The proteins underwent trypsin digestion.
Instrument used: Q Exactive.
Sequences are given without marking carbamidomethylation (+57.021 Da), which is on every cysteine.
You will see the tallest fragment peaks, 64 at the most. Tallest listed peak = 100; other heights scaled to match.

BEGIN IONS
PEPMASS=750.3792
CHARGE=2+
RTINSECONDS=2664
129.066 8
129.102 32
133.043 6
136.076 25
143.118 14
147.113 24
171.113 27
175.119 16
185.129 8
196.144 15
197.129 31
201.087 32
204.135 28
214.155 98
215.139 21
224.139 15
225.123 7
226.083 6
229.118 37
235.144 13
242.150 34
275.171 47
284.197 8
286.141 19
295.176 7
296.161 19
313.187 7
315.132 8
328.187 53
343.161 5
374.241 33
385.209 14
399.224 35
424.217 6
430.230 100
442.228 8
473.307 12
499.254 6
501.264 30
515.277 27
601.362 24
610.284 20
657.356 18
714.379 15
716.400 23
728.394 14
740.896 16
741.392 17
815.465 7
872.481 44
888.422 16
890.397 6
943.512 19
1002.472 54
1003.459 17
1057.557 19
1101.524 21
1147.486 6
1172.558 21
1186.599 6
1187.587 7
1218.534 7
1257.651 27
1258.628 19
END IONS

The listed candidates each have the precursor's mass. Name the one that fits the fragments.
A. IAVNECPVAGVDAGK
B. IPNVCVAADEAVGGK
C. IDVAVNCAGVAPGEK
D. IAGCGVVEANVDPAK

Candidate C. Matched b and y ion counts: 6 for A, 2 for B, 12 for C and 6 for D.

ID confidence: 99%
Peak labels:
129.10,y1-H2O
133.04,imm. C(cam)
147.11,y1
229.12,b2
286.14,int. DVA
328.19,b3
385.21,int. DVAV
399.22,b4
430.23,y4
501.26,y5
657.36,y7
728.39,y8
888.42,y9
1002.47,y10
1101.52,y11
1172.56,y12
Probably mixed in: QIAENAGVDGAVVAGK, charge 2, m/z 749.90; its peaks: y2 204.14, b2 242.15, y3 275.17, b3 313.19, y4 374.24, b4 442.23, y5 473.31, y9 815.47, y10 872.48, y12 1057.56, y13 1186.60, y14 1257.65